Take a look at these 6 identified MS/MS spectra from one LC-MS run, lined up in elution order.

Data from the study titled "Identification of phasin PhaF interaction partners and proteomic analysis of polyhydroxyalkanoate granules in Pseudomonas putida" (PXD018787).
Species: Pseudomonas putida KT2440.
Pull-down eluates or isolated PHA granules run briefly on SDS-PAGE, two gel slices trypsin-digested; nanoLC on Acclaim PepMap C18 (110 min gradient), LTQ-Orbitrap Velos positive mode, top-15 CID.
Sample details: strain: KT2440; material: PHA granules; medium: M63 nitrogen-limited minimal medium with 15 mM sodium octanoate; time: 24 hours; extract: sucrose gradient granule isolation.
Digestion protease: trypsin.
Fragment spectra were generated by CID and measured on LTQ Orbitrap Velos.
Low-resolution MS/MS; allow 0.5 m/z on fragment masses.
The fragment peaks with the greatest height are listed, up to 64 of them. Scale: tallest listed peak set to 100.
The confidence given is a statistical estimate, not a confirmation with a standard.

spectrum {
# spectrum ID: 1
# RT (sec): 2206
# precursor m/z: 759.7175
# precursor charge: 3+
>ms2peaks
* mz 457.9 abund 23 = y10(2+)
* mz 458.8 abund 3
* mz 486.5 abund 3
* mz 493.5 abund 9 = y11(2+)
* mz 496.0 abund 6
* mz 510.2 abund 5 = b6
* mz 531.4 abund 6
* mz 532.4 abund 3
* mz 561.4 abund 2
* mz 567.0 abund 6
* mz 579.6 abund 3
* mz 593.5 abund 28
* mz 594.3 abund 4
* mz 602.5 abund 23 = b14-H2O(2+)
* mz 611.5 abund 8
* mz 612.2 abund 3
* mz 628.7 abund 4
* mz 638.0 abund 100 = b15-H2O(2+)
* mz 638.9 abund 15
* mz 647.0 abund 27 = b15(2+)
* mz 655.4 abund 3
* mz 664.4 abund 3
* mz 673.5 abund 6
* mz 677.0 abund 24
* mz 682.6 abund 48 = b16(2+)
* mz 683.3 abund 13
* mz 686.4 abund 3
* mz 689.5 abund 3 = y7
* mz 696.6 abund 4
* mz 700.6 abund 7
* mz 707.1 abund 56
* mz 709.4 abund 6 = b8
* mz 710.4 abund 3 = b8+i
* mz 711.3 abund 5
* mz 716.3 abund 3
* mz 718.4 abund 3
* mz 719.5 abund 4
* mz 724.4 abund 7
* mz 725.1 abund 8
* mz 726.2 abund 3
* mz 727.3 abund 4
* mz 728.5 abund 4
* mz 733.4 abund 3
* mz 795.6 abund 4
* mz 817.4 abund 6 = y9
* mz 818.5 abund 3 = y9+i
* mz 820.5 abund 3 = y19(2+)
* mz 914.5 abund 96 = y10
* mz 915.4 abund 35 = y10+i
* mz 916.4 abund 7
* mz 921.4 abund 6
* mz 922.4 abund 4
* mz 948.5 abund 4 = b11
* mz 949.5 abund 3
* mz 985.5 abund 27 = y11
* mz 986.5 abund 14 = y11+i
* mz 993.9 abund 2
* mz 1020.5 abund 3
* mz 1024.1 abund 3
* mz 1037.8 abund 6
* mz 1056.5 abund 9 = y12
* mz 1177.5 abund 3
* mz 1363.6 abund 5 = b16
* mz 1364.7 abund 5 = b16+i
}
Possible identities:
1. AAAPQAQAPAAATTAAPGAVDEAAGK: 90%

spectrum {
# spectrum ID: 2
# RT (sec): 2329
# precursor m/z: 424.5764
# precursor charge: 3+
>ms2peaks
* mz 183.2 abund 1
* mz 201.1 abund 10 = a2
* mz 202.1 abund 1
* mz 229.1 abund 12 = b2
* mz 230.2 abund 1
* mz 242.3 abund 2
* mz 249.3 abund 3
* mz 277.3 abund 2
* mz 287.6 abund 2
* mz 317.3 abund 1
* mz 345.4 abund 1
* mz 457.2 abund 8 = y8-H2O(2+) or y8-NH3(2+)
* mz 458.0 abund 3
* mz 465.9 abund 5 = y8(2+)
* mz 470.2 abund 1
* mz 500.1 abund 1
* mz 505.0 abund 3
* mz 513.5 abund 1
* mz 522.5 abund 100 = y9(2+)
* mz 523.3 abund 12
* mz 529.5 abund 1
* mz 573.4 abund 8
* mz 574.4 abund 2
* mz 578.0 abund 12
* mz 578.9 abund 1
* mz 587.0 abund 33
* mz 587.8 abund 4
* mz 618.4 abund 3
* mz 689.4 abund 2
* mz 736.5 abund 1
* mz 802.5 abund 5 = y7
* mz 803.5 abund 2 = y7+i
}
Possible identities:
1. IDLKDLLQGEK: 90%

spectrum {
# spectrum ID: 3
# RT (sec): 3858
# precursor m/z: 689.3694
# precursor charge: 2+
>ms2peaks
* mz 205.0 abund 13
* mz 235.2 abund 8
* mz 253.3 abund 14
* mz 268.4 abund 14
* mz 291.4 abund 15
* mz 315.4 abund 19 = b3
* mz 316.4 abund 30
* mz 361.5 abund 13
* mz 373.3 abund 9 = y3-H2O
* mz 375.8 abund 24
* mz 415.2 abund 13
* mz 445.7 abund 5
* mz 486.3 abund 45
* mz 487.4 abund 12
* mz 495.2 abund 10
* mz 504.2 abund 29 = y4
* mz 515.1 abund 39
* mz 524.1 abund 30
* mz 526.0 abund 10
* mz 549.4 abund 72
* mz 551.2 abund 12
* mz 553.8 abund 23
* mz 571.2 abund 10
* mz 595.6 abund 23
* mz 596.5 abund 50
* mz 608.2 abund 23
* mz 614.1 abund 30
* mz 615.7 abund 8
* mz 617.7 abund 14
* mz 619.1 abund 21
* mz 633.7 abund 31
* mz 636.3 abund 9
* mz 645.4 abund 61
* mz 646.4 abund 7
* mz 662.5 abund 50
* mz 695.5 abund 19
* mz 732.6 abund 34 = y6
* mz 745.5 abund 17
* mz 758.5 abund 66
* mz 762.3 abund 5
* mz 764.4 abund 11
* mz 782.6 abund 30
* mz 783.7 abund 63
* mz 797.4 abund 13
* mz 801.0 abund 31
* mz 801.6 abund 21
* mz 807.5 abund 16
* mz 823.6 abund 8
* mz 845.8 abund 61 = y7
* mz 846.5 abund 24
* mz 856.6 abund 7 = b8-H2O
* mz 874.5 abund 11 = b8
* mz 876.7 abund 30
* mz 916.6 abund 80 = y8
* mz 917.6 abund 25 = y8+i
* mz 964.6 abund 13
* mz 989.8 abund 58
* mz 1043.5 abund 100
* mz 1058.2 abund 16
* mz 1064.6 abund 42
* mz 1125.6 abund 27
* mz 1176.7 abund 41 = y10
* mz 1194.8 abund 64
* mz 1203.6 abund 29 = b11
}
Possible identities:
1. NSIFALDLIDTR: 98%

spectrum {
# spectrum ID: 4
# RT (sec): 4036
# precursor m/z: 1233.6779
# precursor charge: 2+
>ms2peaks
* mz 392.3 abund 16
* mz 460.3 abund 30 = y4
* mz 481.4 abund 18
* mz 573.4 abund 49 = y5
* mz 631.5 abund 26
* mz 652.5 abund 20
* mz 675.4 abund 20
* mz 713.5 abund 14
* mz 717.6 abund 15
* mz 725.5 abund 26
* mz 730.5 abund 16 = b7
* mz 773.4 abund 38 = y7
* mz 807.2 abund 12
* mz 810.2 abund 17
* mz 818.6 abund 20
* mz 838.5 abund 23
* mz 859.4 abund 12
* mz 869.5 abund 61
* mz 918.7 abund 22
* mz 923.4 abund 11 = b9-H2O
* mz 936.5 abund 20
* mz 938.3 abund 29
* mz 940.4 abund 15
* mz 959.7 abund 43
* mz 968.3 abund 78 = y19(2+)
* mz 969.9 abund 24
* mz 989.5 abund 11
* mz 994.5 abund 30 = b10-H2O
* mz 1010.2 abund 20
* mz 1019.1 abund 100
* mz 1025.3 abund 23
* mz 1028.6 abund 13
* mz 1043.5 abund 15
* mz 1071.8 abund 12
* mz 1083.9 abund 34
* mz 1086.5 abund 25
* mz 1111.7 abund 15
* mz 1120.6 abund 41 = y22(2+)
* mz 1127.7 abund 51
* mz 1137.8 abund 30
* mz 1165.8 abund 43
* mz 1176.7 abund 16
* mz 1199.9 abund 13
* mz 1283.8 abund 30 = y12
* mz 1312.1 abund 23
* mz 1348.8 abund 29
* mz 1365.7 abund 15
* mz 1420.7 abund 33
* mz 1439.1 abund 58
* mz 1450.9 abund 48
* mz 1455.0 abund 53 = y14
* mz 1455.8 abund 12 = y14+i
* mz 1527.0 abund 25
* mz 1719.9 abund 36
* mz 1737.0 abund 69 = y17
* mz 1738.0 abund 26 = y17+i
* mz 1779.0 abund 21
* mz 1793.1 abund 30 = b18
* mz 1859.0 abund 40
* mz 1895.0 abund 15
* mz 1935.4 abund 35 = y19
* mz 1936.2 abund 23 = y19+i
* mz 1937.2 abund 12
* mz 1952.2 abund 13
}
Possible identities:
1. LLGFTPTPNAGNAPQLTVTLAELK: 90%

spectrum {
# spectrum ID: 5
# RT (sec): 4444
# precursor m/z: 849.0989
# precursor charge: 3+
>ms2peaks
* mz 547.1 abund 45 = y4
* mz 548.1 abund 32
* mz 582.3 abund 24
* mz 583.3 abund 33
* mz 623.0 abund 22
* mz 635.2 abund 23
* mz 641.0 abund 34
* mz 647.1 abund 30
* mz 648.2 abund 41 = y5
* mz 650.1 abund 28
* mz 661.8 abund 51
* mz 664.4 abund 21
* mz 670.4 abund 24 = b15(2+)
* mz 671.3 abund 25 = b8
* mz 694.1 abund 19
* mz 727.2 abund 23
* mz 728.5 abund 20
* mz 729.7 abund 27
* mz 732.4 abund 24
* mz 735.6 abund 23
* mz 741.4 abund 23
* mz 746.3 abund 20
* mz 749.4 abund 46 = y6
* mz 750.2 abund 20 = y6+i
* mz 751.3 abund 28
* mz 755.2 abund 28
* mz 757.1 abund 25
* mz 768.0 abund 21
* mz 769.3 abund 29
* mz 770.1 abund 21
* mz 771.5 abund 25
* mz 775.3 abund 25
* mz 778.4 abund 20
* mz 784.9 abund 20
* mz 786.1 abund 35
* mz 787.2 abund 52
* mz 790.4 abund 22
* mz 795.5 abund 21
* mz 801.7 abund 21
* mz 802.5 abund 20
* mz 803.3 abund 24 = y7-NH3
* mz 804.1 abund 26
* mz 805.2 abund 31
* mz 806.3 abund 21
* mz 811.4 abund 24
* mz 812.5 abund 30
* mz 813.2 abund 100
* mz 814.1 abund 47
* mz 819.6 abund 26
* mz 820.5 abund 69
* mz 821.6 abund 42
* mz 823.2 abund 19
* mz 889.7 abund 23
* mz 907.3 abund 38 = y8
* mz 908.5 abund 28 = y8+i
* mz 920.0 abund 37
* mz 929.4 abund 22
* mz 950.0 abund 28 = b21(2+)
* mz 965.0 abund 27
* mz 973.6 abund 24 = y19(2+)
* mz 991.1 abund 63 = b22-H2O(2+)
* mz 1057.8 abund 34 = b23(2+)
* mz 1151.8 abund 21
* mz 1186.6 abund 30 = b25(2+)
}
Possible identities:
1. DLGGASVAGIQAVTVADLSATTDWAR: 90%

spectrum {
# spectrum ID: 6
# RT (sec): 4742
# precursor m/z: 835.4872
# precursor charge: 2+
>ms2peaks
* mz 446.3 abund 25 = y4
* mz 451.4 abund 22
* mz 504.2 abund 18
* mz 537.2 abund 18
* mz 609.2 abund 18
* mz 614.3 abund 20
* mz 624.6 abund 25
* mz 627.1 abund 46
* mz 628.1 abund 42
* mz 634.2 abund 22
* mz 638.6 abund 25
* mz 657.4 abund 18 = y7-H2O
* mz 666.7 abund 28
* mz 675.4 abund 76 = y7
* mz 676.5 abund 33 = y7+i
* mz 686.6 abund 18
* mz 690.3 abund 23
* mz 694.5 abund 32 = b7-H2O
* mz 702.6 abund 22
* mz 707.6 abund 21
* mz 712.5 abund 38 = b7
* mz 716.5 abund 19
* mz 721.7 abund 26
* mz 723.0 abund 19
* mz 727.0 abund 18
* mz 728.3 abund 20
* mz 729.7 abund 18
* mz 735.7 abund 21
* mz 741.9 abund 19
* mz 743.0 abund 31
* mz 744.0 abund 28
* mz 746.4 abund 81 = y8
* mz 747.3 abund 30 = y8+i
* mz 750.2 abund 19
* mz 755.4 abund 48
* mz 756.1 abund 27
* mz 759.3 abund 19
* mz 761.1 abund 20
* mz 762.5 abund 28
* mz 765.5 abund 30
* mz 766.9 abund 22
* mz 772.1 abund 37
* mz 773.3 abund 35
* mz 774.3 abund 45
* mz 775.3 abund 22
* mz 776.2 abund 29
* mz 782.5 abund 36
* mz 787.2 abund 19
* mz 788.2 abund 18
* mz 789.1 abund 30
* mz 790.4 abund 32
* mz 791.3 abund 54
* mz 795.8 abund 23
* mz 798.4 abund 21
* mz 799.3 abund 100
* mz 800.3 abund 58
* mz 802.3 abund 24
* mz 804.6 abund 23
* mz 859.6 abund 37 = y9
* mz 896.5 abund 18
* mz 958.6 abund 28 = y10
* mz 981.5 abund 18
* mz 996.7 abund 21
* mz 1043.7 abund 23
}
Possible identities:
1. VSLADLIVLAGTAAVEK: 90%